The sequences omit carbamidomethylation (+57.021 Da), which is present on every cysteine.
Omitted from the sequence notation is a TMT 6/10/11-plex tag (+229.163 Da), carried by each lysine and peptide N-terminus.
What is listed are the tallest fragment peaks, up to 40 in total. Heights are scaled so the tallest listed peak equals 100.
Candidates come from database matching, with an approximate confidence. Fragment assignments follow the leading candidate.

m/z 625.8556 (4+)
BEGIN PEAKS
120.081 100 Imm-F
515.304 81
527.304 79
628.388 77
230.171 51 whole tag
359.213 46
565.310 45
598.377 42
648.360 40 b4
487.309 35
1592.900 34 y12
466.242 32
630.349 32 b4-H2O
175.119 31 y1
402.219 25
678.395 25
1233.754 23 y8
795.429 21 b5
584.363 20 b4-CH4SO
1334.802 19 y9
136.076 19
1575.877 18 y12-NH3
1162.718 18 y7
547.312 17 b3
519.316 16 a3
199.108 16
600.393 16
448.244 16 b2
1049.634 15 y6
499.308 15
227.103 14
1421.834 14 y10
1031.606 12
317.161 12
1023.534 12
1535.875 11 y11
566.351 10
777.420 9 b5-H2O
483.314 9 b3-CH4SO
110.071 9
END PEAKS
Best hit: M[Oxidation]AVTFIGNSTAIQELFKR
Conf.: almost certain, 99%
Modified residues: oxidation on M1
Formula: C107[13C]8H188N26[15N]2O31S
Calculated monoisotopic mass: 2499.3925 Da
Error: +0.3 ppm
Explained intensity: 45%
Source protein: Tubulin beta chain (TUBB, P07437)
Measured neutral mass: 2499.393 Da
Order taken from the database: M1-A2, Q13-K17

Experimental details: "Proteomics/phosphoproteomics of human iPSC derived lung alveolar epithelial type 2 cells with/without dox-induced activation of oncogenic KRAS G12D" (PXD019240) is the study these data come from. This sample is of Homo sapiens origin. Experimental condition: strain: iPSC line with NKX2-1 GFP and SFTPC tdTomato reporters; material: iPSC-derived alveolar epithelial type 2 cells; genotype: doxycycline-inducible KRAS G12D in AAVS1; extract: whole proteome; tmt mix: doxycycline vs vehicle. Proteins were proteolysed with trypsin. Tandem mass spectra were obtained on Q Exactive HF-X. The peak lists were processed by MaxQuant, which moves fragments of known charge to their 1+ m/z.